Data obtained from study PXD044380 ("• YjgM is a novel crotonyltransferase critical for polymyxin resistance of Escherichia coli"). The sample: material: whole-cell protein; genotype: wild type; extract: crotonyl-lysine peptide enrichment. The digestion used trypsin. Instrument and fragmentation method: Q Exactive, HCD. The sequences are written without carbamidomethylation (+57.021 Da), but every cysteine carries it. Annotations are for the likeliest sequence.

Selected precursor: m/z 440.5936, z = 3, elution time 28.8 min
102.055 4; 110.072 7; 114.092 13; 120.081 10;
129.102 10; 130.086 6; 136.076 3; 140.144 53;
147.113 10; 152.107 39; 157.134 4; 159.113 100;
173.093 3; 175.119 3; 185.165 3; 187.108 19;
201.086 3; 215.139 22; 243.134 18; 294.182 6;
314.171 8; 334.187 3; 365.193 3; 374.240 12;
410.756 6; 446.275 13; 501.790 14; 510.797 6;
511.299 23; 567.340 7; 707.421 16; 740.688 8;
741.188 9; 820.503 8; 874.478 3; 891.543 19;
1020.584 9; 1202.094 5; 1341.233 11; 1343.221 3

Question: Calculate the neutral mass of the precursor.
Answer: In daltons, 1318.759, from (m/z − 1.00728) × 3.

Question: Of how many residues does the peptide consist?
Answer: It has 12 residues.

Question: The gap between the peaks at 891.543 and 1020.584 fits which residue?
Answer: The difference is 129.041, which corresponds to glutamate (E), residue mass 129.043.

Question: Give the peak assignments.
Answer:
* 102.06 = Imm-E
* 110.07 = Imm-H
* 129.10 = y1-H2O
* 130.09 = y1-NH3
* 147.11 = y1
* 159.11 = y3 2+
* 173.09 = internal EA-CO
* 187.11 = b2
* 201.09 = internal EA
* 215.14 = internal IE-CO
* 243.13 = internal IE
* 314.17 = internal IEA
* 334.19 = internal K[+68.0262]H
* 365.19 = internal HGGL
* 374.24 = y4
* 410.76 = y7 2+
* 446.28 = y8 2+
* 501.79 = y9-H2O 2+
* 510.80 = y9 2+
* 511.30 = y5
* 567.34 = y10 2+
* 707.42 = y6
* 820.50 = y7
* 891.54 = y8
* 1020.58 = y9

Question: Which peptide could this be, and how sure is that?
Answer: SVIEALK[+68.0262]HGGLK - high, 99%

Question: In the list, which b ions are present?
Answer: b2.

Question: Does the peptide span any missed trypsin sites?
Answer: No missed cleavages.

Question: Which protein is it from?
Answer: CTP synthase (pyrG, P0A7E7), residues 307 to 318.

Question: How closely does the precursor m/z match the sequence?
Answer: Error in ppm: -1.4 (calculated m/z 440.5942).